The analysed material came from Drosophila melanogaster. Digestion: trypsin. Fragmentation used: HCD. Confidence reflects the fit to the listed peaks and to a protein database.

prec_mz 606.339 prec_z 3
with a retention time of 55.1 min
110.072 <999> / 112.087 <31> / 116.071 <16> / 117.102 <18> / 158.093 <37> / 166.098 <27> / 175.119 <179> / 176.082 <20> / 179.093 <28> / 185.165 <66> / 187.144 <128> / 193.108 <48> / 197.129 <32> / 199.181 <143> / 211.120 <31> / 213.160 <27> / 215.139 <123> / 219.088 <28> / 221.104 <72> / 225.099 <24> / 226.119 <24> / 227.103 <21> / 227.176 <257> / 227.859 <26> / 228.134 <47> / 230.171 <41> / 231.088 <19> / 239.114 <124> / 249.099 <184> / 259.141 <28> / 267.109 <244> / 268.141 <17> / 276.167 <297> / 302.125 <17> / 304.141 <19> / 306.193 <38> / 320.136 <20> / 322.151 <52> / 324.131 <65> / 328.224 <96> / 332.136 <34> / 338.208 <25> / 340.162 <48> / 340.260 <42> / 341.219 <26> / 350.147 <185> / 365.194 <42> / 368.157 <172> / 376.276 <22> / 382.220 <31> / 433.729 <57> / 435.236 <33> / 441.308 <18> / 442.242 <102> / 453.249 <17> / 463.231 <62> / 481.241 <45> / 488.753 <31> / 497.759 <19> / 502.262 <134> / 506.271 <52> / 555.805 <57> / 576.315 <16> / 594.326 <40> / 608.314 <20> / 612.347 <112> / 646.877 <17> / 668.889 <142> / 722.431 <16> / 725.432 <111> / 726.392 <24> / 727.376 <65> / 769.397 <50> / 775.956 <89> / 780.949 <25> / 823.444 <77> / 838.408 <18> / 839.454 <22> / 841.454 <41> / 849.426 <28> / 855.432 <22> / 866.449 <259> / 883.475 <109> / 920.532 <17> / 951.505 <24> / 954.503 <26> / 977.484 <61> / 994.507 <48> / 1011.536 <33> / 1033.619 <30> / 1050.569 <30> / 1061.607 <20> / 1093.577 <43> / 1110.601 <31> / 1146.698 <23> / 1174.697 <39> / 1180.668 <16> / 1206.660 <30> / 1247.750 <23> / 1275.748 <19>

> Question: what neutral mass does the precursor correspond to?
1815.995 Da [(m/z − 1.00728) × 3].

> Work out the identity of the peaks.
175.119 y1, 276.167 y2, 502.262 y4, 883.475 y8, 442.242 y8^2+, 1011.536 y9, 506.271 y9^2+, 1110.601 y10, 555.805 y10^2+, 612.347 y11^2+, 668.889 y12^2+, 725.432 y13^2+, 775.956 y14^2+, 267.109 b2, 368.157 b3, 481.241 b4, 594.326 b5, 158.093 y1-17, 259.141 y2-17, 769.397 y7-17, 866.449 y8-17, 433.729 y8-17^2+, 994.507 y9-17, 497.759 y9-17^2+, 1093.577 y10-17, 1206.660 y11-17, 249.099 b2-18, 350.147 b3-18, 463.231 b4-18, 576.315 b5-18, 239.114 a2, 340.162 a3, 453.249 a4, 185.165 LV-28 internal, 187.144 TI-28 internal, 197.129 TI-18 internal, 199.181 IL-28 internal, 213.160 LV internal, 215.139 TI internal, 226.119 QP internal, 227.103 PE internal, 227.176 IL internal, 228.134 VQ internal, 328.224 TIL internal, 340.260 ILL internal, 341.219 LVQ internal, 382.220 PGAR internal, 441.308 TILL internal, 608.314 PGARPE internal, 110.072 imm. H, 112.087 imm. R-17

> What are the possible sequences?
[Acetyl]-SHTILLVQPGARPETR 99%

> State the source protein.
Protein enhancer of rudimentary (e(r), Q24337), residues 2 to 17.

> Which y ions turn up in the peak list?
y1, y2, y4, y8, y9, y10, y11, y12, y13 and y14.

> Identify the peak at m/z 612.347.
Peak m/z 612.347 -> y11^2+: the last 11 residues (LVQPGARPETR), charge 2+.